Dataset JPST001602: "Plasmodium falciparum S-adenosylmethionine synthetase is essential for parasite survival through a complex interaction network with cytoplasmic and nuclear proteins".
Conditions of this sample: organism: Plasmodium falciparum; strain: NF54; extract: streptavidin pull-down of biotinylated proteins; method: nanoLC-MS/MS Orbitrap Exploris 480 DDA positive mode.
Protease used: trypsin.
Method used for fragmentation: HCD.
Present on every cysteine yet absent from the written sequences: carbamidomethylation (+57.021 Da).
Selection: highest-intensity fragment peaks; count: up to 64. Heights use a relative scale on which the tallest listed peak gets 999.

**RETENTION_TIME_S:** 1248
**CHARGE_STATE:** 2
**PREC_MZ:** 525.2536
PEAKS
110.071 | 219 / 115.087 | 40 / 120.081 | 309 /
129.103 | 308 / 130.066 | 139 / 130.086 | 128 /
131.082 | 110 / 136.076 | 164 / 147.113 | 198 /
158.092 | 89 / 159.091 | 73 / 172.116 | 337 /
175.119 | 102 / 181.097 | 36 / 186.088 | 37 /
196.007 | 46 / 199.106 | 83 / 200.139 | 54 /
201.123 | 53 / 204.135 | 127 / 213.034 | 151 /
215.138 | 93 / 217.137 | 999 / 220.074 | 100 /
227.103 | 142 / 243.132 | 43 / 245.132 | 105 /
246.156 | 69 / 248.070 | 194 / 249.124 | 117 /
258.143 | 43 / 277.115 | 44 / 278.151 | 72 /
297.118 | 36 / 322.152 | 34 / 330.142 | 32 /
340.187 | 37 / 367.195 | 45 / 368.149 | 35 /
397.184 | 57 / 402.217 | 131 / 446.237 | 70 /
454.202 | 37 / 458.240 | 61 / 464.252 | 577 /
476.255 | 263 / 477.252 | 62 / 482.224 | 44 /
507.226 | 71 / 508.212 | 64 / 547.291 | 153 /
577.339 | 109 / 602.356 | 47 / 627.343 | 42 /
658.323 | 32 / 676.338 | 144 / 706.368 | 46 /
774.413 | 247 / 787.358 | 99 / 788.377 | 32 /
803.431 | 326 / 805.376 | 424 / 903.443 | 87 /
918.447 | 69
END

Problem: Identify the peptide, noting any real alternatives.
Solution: MIEEAPTMK
Assignment confidence: firm
Runners-up: none close

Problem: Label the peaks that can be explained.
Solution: 129.10 is y1-H2O, 130.09 is y1-NH3, 147.11 is y1, 217.14 is a2, 245.13 is b2, 278.15 is y2, 458.24 is y4-H2O, 476.26 is y4, 547.29 is y5, 658.32 is y6-H2O, 676.34 is y6, 787.36 is y7-H2O, 805.38 is y7

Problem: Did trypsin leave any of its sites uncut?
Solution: No, none.

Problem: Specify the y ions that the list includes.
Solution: y1, y2, y4, y5, y6 and y7.